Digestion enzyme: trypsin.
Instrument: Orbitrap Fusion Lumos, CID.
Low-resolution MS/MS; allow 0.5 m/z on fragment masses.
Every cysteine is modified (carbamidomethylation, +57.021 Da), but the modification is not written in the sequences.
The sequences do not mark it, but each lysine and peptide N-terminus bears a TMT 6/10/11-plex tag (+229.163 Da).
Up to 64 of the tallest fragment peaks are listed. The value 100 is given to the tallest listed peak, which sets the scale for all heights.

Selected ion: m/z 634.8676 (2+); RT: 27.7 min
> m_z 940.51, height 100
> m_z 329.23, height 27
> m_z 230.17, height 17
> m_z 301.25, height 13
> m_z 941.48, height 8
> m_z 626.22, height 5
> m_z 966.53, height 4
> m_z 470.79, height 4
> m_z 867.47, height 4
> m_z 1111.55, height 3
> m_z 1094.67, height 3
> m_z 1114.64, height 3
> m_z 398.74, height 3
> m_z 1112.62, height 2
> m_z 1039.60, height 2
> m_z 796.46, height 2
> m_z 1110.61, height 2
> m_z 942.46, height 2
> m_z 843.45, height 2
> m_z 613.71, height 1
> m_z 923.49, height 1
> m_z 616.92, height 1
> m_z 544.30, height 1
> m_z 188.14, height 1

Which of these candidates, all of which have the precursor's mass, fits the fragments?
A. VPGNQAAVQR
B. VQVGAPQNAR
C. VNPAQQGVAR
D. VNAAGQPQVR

The answer is A.

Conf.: 99%
Fragment matches:
mz,ion
940.51,y9
329.23,b1
301.25,a1
941.48,y9 iso1
966.53,b8
470.79,y9(2+)
867.47,b7
1094.67,b9
796.46,b6
843.45,y8
923.49,y9-NH3
544.30,y5